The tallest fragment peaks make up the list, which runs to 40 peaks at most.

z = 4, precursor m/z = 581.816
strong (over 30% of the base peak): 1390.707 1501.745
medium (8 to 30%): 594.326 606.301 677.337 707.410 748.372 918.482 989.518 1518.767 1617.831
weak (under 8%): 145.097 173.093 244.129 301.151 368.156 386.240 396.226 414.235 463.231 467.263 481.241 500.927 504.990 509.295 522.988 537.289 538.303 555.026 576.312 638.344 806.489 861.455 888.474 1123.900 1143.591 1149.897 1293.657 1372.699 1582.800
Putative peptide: (ac)-SHTILLVQPTKRPEGRTYAD (prob. 90%)
Molecular formula: C102H166N30O32
Calculated mass: 2323.2284 Da
Intensity explained: 62%
Source protein: Enhancer of rudimentary homolog (ERH, P84090)
Taxon: Homo sapiens
Measured neutral mass: 2323.235 Da
Fragment assignments: 1293.657 [y(11)]; 1390.707 [y(12)]; 1518.767 [y(13)]; 1617.831 [y(14)]; 368.156 [b(3)]; 481.241 [b(4)]; 594.326 [b(5)]; 707.410 [b(6)]; 1372.699 [y(12)-H2O]; 1501.745 [y(13)-NH3]; 463.231 [b(4)-H2O]; 576.312 [b(5)-H2O]

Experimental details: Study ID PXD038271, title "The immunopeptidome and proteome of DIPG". The sample analysed here came from Homo sapiens. Prep note: protease digestion skipped.